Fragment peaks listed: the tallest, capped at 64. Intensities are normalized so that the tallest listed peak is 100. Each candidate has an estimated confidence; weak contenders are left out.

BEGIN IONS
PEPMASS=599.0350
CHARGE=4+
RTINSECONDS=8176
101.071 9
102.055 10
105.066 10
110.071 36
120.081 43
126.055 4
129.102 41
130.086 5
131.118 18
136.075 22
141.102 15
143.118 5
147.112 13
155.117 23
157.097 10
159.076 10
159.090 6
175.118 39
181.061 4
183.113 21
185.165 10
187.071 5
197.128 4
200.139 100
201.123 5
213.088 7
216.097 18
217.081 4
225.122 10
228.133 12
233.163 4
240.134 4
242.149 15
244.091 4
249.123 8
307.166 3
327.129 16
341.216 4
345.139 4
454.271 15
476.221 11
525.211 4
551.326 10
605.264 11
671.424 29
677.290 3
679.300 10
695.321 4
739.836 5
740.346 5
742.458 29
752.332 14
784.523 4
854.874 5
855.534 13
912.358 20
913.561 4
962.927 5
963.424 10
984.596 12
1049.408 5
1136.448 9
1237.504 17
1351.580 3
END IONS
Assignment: NILQSETEKLTSHC[Carbamidomethyl]FEWDR (99%)
PTMs: carbamidomethylation on C14
Share of listed intensity explained: 52%
Bond coverage: 13 of 18
Protein's organism: Homo sapiens
Precursor neutral mass: 2392.111 Da
Order taken from the database: N1-I2, S5-E6, T7-E8, K9-L10, W17-D18
Interpreted peaks:
101.071  imm Q
102.055  imm E
110.071  imm H
120.081  imm F
159.090  imm W
175.118  y1+
200.139  a2+
216.097  int(QS)
217.081  int(SE)
228.133  b2+
242.149  int(LQ)
327.129  int(QSE-H2O)
341.216  b3+
345.139  int(QSE)
476.221  y3+
525.211  y7++
605.264  y4+
739.836  y11++
740.346  b18+++
752.332  y5+
854.874  y13++
912.358  y6+
962.927  y15++
963.424  y15++ isotope
1049.408  y7+
1136.448  y8+
1237.504  y9+

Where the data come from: Species sampled: Homo sapiens. Conditions of this sample: strain: ZR-75-1; material: cultured breast cancer cells; health: breast carcinoma cell line; method: label-free LC-MS/MS, Q Exactive. Proteins were proteolysed with trypsin. Fragmentation mode: HCD.